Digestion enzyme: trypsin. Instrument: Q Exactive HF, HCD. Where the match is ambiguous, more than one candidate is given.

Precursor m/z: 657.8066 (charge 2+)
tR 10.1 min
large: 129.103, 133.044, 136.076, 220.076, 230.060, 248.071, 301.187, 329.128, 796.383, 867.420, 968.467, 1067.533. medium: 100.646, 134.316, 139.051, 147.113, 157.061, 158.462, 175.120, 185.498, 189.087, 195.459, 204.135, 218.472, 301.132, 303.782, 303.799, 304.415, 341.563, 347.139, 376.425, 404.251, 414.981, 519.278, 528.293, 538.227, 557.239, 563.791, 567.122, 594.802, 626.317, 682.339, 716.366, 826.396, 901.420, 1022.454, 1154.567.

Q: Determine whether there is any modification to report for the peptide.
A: Yes. What should be reported: carbamidomethylation on C1.

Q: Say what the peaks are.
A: 147.113 [y1 +K], 404.251 [y3 +KE], 519.278 [y4 +D], 682.339 [y5 +Y], 796.383 [y6 +N], 867.420 [y7 +A], 968.467 [y8 +T], 1067.533 [y9 +V], 1154.567 [y10 +S], 248.071 [b2 +C(+57.02)S], 347.139 [b3 +V], 129.103 [y1-H2O], 230.060 [b2-H2O], 329.128 [b3-H2O], 133.044 [a1], 220.076 [a2], 136.076 [imm(Y)]

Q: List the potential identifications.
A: C(+57.02)SVTANYDKEK (confidence 0.99)